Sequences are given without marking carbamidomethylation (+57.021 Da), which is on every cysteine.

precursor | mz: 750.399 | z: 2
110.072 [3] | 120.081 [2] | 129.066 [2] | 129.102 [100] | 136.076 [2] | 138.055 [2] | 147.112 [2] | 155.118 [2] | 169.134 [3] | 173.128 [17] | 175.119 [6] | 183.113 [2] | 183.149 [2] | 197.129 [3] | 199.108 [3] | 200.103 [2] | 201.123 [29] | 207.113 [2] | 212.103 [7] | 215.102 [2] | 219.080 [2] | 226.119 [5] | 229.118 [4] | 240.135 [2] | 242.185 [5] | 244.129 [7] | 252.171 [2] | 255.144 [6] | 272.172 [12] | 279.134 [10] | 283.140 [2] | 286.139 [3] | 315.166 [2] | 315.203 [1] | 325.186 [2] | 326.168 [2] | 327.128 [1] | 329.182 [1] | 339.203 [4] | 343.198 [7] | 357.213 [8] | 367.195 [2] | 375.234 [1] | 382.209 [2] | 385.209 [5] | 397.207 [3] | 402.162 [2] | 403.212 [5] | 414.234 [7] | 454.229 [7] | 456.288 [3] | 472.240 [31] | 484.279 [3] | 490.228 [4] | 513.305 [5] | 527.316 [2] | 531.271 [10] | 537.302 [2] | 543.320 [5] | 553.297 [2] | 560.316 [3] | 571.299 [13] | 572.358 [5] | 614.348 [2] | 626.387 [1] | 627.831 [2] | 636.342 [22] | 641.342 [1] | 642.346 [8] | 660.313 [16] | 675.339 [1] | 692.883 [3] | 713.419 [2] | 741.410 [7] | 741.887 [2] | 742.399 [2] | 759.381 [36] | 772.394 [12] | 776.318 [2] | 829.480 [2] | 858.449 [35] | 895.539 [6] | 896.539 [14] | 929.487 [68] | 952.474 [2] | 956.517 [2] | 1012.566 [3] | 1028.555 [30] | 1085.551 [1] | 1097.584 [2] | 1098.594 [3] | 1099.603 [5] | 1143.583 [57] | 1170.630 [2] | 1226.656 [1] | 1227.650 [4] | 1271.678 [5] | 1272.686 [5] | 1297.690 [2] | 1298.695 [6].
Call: DLKDVAVVEQMPR (99%)
Modified residues: none; Formula: C64H110N18O21S; Calculated monoisotopic mass: 1498.7814 Da; Intensity explained: 59%; Backbone bonds with an ion: 12 of 12; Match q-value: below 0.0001; From protein: Translation initiation factor IF-3 (infC, Q1DES4); Precursor neutral mass: 1498.783 Da
Annotated peaks: y1+ (175.119); y2+ (272.172); y3+ (403.212); y4+ (531.271); y5+ (660.313); y6+ (759.381); y7+ (858.449); y8+ (929.487); y9+ (1028.555); y10+ (1143.583); y11+ (1271.678); y11++ (636.342); y12++ (692.883); b2+ (229.118); b3+ (357.213); b4+ (472.240); b6+ (642.346); b7+ (741.410); b10+ (1097.584); y2-NH3+ (255.144); y11-NH3++ (627.831); b3-H2O+ (339.203); b4-H2O+ (454.229); b5-H2O+ (553.297); a2+ (201.123); a6+ (614.348); a7+ (713.419); precursor-NH3++ (741.887); int DV (215.102); int LK (242.185); int KD (244.129); int DVA (286.139); int KDV (343.198); int DVAV (385.209); int KDVA (414.234); y11+ isotope (1272.686)

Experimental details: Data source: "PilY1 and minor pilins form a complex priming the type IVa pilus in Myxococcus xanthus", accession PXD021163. The sample comes from Myxococcus xanthus DK 1622. The sample: strain: DK1622 derivative. Peptides were generated by digestion with trypsin. Acquired on Q Exactive.